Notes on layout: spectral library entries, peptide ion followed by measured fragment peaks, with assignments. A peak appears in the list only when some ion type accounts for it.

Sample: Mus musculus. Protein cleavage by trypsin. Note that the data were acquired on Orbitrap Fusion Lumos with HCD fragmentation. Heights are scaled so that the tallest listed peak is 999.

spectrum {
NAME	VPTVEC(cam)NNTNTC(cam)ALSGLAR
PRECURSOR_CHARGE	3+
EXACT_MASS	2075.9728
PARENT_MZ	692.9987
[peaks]
peak 1062.52 / 300 = y10
peak 847.44 / 701 = y8
peak 800.35 / 153 = b7
peak 687.42 / 790 = y7
peak 616.38 / 930 = y6
peak 526.29 / 360 = b5
peak 503.29 / 999 = y5
peak 416.26 / 388 = y4
peak 280.17 / 144 = b3-H2O
peak 197.13 / 162 = b2
peak 175.12 / 262 = y1
peak 133.04 / 204 = C(cam) immonium
}
Confidence in the match: 0.99

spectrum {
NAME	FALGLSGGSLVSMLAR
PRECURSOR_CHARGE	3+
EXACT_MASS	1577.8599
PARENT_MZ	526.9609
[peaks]
peak 1077.58 / 43 = y11
peak 990.53 / 36 = y10
peak 790.42 / 57 = b9
peak 789.47 / 62 = y7
peak 772.40 / 146 = b9-H2O
peak 676.38 / 448 = y6
peak 577.31 / 999 = y5
peak 571.32 / 36 = b6-H2O
peak 490.28 / 210 = y4
peak 389.22 / 60 = b4
peak 359.24 / 166 = y3
peak 332.16 / 37 = int. SML
peak 246.16 / 53 = y2
peak 242.15 / 52 = int. ALG
peak 219.11 / 135 = b2
peak 219.08 / 37 = int. SM
peak 191.12 / 86 = a2
peak 191.08 / 57 = int. SM-CO
peak 187.11 / 29 = int. VS
peak 175.12 / 110 = y1
peak 171.11 / 33 = int. LG
peak 159.11 / 26 = int. VS-CO
peak 143.12 / 29 = int. LG-CO
peak 120.08 / 147 = F immonium
}
Confidence in the match: 0.99

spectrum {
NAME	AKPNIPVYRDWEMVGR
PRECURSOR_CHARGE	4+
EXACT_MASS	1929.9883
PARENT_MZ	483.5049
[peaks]
peak 892.40 / 53 = y7
peak 817.40 / 47 = int. PVYRDW
peak 777.37 / 113 = y6
peak 704.35 / 999 = y11^2+
peak 695.83 / 56 = y11-NH3^2+
peak 695.34 / 50 = y11-H2O^2+
peak 662.35 / 706 = b11-NH3^2+
peak 655.82 / 404 = y10^2+
peak 644.34 / 59 = precursor^3+
peak 631.32 / 72 = int. PVYRD
peak 606.29 / 433 = y9^2+
peak 591.30 / 51 = y5
peak 524.32 / 71 = b5
peak 507.29 / 51 = b5-NH3
peak 469.90 / 95 = y11^3+
peak 411.23 / 116 = b4
peak 394.21 / 205 = b4-NH3
peak 331.21 / 123 = y3
peak 325.19 / 107 = int. PNI
peak 297.19 / 89 = b3
peak 280.16 / 56 = b3-NH3
peak 232.14 / 217 = y2
peak 212.10 / 253 = int. PN
peak 200.14 / 71 = b2
peak 197.13 / 62 = int. PV
peak 175.12 / 112 = y1
peak 169.13 / 132 = int. PV-CO
peak 136.08 / 122 = Y immonium
}
Confidence in the match: 0.99